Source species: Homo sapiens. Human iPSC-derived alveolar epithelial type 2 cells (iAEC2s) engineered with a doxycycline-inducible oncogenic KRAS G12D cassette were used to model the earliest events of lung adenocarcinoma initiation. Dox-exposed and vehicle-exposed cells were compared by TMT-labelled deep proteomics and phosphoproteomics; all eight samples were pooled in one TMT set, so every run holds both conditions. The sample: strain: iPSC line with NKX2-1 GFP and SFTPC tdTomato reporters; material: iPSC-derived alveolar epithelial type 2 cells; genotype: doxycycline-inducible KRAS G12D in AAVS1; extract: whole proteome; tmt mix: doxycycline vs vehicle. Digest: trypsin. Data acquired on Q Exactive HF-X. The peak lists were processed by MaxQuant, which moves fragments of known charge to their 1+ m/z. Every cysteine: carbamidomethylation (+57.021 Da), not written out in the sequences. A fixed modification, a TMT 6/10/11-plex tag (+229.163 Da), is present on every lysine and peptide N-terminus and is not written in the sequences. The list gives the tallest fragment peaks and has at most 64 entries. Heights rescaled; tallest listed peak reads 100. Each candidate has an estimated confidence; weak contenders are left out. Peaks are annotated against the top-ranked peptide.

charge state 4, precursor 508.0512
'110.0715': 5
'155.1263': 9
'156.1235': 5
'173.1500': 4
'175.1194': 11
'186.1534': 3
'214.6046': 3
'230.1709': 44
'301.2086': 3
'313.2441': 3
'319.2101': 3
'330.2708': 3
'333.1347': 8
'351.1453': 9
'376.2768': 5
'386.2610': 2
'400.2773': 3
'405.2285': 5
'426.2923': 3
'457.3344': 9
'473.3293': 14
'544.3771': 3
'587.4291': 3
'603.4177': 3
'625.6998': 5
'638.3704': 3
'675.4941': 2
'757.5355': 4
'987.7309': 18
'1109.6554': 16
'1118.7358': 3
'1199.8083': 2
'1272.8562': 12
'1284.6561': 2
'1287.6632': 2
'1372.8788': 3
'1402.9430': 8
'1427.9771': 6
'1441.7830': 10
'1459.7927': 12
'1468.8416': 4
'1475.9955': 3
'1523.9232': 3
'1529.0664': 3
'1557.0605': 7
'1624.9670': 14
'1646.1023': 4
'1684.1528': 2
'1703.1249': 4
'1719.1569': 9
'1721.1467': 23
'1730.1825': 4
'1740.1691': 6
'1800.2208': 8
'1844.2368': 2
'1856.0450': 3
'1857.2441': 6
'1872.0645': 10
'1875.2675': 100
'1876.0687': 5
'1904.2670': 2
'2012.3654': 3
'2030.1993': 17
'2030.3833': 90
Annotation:
110.0715	imm H
175.1194	y1+
230.1709	whole tag
405.2285	y3+
587.4291	b1+
1372.8788	b6+
1624.9670	b8+
Proposed peptides:
- KIEGEKHDMVR	good
Monoisotopic mass: 2028.1759 Da | Residues whose order the peaks leave open: I2-K6, H7-D8, M9-V10